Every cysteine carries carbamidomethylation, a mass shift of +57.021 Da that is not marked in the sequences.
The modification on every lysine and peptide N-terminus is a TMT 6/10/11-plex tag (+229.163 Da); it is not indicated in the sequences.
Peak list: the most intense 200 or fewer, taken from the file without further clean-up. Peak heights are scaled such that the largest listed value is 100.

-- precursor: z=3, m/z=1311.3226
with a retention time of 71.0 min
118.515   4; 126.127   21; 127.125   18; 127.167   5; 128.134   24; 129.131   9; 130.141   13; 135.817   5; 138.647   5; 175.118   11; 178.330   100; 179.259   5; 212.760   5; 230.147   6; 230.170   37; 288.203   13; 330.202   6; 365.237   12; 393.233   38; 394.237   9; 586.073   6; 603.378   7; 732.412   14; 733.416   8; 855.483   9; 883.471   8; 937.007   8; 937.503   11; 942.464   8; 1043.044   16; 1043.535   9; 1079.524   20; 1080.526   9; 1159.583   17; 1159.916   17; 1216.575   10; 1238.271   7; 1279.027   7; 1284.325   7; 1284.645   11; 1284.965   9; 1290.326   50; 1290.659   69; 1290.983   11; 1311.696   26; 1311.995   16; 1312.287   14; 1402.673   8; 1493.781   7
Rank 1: YPIEHGIITNWDDM(+15.99)EKIWHHTFYNELR (very likely, 90%)
PTMs: oxidation on M14; Calculated monoisotopic mass: 3930.9558 Da; Error: -2.5 ppm; Bond coverage: 9 of 26; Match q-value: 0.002
Peak labels: 393.233 (b1), 230.170 (whole tag), 128.134 (reporter ion), 126.127 (reporter ion), 1079.524 (y8), 127.125 (reporter ion), 732.412 (b4), 288.203 (y2), 130.141 (reporter ion), 365.237 (a1), 175.118 (y1), 937.503 (y12^2 iso1), 1216.575 (y9), 129.131 (reporter ion), 394.237 (b1 iso1), 1080.526 (y8 iso1), 733.416 (b4 iso1), 942.464 (y7), 1402.673 (y10), 937.007 (y12^2)

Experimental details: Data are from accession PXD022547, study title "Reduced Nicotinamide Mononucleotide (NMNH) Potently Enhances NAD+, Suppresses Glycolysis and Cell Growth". organism=Homo sapiens. Experimental condition: material: cultured cells. Protease used: trypsin. For these measurements the instrument was Orbitrap Fusion Lumos and fragmentation was done by HCD.